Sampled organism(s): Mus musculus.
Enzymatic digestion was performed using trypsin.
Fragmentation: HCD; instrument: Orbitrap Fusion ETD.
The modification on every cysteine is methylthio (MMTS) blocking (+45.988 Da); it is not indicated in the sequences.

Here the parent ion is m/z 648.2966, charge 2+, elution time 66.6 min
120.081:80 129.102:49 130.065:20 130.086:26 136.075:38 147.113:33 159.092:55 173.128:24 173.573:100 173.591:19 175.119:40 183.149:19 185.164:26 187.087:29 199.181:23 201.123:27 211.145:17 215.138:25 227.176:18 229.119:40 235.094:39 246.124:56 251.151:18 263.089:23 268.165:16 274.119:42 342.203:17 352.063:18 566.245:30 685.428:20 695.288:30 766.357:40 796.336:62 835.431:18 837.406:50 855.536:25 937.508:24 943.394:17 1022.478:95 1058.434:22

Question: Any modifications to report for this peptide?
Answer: No.

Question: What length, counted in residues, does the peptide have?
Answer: The peptide is 11 residues long.

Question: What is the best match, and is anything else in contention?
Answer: SWGQASLECLR 0.99

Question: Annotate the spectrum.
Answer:
159.092: immonium W
175.119: y1+
246.124: a2+
274.119: b2+
566.245: y4+
766.357: y6+
837.406: y7+
1022.478: y9+
Probably co-isolated: CSDFTEEICR/2 at m/z 647.73, with b3+ 352.063, y5+ 695.288, y6+ 796.336, y8+ 1058.434